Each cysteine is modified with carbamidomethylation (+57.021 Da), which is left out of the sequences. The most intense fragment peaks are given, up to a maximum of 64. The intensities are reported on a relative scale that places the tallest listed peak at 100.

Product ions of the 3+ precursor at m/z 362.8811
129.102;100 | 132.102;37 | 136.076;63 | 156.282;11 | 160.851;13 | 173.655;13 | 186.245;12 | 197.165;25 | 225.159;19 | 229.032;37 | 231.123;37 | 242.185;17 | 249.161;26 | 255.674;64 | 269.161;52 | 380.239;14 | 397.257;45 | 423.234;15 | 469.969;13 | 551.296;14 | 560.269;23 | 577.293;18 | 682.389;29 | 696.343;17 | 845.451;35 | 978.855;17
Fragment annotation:
y1 132.102
y2 269.161
y3 397.257
y4^2 255.674
y6 682.389
y7 845.451
y7^2 423.234
b2 242.185
b5 577.293
b2-NH3 225.159
b5-NH3 560.269
imm Y 136.076
Suggested sequence: KLYGDLKHL
Conf.: secure, 99%
Calculated monoisotopic mass: 1085.6233 Da | Cleavages seen: 6 of 8 | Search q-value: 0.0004 | Protein match: Succinate dehydrogenase [ubiquinone] flavoprotein subunit, mitochondrial (SDHA, P31040) | Protein positions: 541-549 | Species: Homo sapiens | Measured neutral mass: 1085.621 Da | Order not shown by the fragments: K1-L2, G4-D5

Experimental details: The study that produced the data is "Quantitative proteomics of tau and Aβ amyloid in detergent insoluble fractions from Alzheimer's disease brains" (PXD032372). The sample originates from Homo sapiens. The sample: material: frontal cortex; clinical group: Alzheimer's disease. Protease used: Lys-N. Measured on Orbitrap Eclipse (HCD).